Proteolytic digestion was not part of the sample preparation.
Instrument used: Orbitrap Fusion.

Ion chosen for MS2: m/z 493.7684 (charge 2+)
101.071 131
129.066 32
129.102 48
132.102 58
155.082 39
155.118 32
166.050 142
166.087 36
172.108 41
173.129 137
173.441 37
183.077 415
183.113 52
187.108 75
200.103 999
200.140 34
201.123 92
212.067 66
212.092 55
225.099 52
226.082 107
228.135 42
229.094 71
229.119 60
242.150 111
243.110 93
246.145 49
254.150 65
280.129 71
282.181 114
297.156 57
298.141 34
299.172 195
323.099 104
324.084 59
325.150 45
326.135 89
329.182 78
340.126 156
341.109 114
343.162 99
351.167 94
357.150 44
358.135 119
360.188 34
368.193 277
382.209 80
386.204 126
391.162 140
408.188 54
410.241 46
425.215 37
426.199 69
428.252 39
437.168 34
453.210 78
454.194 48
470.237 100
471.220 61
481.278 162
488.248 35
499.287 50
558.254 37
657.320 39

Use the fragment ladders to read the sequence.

The precursor is at m/z 493.7684, its charge is 2+, and its neutral mass is 985.522 Da.

y ladder as read from the C-terminus, with water plus a proton (19.018) as the base:
y1 132.102: +113.084 = L/I
y2 246.145: +114.043 = N
y3 360.188: +114.043 = N
y4 488.248: +128.060 = Q
How far from the last y ion to MH+? 498.28 = a gap (residues unknown)

Here is the b series, read from the N-terminus and starting from a proton (1.007):
b2 200.103: +199.096 = perhaps A + Q (order unknown)
b3 299.172: +99.069 = V
b4 386.204: +87.032 = S
b5 499.287: +113.083 = L/I

What the steps support is <gap 199.096>VSLQNNL; they leave the rest open. Leu and Ile weigh the same, so both are written L.

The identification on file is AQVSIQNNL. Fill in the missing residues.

The gap of 199.096 is AQ, calculated 199.096.
Whole peptide: calculated 985.519 Da, measured 985.522.

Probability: 0.99
Annotated peaks:
y1 132.102
y2 246.145
y3 360.188
y4 488.248
b2 200.103
b3 299.172
b4 386.204
b5 499.287
y2-H2O 228.135
y2-NH3 229.119
y3-NH3 343.162
y4-H2O 470.237
y4-NH3 471.220
b2-NH3 183.077
b4-H2O 368.193
b5-H2O 481.278
a2 172.108
int SI-CO 173.129
int SI-H2O 183.113
int VS 187.108
int SI 201.123
int NN 229.094
int IQ 242.150
int QN 243.110
int SIQ 329.182
int QNN 357.150
int QVSI 428.252
imm(Q) 101.071